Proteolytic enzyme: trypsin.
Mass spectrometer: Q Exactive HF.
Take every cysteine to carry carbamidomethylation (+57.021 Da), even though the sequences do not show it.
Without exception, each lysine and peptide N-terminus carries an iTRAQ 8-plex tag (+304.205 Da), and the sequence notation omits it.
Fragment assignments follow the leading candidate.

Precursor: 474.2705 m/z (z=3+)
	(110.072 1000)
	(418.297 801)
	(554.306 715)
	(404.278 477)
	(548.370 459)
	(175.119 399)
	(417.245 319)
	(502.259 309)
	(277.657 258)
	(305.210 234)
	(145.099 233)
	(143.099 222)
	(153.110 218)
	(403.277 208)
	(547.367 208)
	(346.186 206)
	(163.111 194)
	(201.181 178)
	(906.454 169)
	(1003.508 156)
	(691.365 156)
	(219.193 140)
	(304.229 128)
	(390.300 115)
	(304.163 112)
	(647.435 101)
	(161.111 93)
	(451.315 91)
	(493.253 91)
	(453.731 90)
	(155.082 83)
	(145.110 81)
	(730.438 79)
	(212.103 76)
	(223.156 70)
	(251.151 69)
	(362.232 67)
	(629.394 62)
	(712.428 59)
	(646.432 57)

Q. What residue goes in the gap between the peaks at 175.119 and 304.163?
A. They sit 129.044 apart, and that matches glutamate (E) (residue mass 129.043).

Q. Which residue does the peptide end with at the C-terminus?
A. Arginine, written R.

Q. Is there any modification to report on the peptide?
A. None.

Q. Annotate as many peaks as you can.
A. imm(H) (110.072) | b(1) (418.297) | y(4) (554.306) | y(1) (175.119) | y(3) (417.245) | y(9)^2+ (502.259) | y(4)^2+ (277.657) | y(5)^2+ (346.186) | y(8) (906.454) | y(9) (1003.508) | y(5) (691.365) | a(1) (390.300) | y(2) (304.163) | y(9)-H2O^2+ (493.253) | y(8)^2+ (453.731) | int PG (155.082) | b(5) (730.438) | int PGG (212.103) | int HI-CO (223.156) | int HI (251.151) | b(4) (629.394) | b(5)-H2O (712.428)

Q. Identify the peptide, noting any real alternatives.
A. LPGGTHHIER
Reliability: confident, 99%

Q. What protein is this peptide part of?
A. Hemocyanin subunit L1 (A0A059TGC6), residues 535 to 544 (other genes whose proteins hold it: 3).

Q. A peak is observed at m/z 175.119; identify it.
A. The m/z 175.119 peak is y(1), meaning the last residue (R), charge 1+.

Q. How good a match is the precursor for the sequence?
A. The deviation from the calculated m/z of 474.2703 is +0.5 ppm.